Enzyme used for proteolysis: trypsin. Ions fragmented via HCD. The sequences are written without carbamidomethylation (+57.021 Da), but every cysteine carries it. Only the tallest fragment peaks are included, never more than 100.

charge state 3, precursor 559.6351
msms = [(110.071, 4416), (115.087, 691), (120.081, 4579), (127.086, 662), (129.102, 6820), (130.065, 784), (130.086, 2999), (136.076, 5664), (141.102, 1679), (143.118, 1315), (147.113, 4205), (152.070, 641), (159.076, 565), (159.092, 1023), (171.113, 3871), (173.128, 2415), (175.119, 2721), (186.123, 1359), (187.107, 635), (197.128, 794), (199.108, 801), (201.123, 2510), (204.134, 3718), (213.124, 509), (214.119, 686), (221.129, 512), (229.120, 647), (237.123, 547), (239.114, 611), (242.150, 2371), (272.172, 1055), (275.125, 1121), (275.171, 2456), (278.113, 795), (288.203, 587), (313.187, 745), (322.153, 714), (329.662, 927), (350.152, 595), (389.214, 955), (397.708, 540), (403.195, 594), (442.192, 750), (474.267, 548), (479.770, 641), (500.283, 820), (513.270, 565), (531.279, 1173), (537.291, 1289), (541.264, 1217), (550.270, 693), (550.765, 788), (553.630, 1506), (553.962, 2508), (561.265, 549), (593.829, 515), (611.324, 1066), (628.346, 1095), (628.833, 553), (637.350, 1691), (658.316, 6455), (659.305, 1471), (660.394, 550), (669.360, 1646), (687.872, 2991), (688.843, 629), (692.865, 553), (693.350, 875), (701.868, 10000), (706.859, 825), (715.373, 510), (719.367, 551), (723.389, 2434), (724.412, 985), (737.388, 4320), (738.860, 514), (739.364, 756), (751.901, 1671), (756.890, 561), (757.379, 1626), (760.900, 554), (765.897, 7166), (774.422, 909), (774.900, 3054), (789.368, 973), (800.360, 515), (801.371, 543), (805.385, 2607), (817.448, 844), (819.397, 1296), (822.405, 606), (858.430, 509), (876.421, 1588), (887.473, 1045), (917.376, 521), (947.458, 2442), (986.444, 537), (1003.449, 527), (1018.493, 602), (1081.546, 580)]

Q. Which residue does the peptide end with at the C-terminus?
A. Lysine, symbol K.

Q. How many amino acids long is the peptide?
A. The peptide has 16 residues.

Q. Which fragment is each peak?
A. 147.11 y1 | 204.13 y2 | 275.17 y3 | 760.90 y15²⁺ | 479.77 b9²⁺ | 537.29 b10²⁺ | 593.83 b11²⁺ | 637.35 b12²⁺ | 701.87 b13²⁺ | 737.39 b14²⁺ | 765.90 b15²⁺ | 129.10 y1-H2O | 130.09 y1-NH3 | 186.12 y2-H2O | 187.11 y2-NH3 | 237.12 y5-H2O²⁺ | 858.43 y8-NH3 | 751.90 y15-H2O²⁺ | 628.35 b12-H2O²⁺ | 628.83 b12-NH3²⁺ | 692.87 b13-H2O²⁺ | 693.35 b13-NH3²⁺ | 756.89 b15-H2O²⁺ | 757.38 b15-NH3²⁺ | 553.63 prec-H2O³⁺ | 553.96 prec-NH3³⁺

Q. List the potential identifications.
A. RSALSSSLRDLSEAGK (prob. 0.99)
Likely co-fragmented peptide: VAAAFPGDVDR (2+), giving 171.11 b2 | 175.12 y1 | 242.15 b3 | 313.19 b4 | 389.21 y3 | 561.27 y5 | 658.32 y6 | 805.39 y7 | 876.42 y8 | 947.46 y9 | 1018.49 y10